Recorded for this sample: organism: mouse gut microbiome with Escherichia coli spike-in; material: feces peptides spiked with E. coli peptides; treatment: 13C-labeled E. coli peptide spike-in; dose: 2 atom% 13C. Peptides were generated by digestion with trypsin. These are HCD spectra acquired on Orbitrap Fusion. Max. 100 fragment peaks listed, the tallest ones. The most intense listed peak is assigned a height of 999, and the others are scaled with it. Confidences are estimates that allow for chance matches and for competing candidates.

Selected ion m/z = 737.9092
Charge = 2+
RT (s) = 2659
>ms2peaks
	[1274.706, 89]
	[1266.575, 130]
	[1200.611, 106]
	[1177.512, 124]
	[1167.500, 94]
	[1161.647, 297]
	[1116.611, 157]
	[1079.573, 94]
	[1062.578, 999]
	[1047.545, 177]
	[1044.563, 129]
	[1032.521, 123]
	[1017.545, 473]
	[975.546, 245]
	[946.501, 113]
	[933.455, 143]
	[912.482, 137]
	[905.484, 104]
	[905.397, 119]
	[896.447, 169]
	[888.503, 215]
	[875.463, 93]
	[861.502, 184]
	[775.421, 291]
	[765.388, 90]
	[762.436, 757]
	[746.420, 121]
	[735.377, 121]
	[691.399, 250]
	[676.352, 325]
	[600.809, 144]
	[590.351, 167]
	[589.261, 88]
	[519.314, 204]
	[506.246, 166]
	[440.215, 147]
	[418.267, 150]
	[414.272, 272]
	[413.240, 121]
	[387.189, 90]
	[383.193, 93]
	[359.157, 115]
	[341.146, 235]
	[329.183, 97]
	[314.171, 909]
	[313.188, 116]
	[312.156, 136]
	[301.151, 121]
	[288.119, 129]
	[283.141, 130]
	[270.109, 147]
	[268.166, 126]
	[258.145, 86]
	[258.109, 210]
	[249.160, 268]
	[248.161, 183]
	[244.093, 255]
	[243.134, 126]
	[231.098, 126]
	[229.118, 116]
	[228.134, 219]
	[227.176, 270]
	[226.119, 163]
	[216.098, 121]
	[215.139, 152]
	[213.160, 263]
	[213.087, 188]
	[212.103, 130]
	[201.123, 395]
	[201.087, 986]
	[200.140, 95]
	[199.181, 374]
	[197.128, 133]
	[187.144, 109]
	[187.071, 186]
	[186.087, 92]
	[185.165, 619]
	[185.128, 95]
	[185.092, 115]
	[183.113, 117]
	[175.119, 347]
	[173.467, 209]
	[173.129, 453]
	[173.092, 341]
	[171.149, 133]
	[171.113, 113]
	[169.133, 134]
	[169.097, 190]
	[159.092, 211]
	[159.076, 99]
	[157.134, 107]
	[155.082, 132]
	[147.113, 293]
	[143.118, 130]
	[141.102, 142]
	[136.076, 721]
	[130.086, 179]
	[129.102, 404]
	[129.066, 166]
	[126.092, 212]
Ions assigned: y_1 +K 147.113; y_2 +T 248.161; y_4 +GL 418.267; y_5 +T 519.314; y_6 +A 590.351; y_7 +T 691.399; y_8 +A 762.436; y_9 +V 861.502; y_10 +N 975.546; y_11 +S 1062.578; y_12 +V 1161.647; b_2 +AE 201.087; b_3 +L 314.171; b_4 +V 413.240; y_1-H2O 129.102; y_1-NH3 130.086; y_11-H2O 1044.563; a_2 173.092; internal VSN-H2O 283.141; internal VSN 301.151
Rank 1: AELVSNVATATGLTK
Confidence: secure, 99%
Mods: none
Elemental formula: C63H111N17O23
Backbone bonds with an ion: 12 of 14
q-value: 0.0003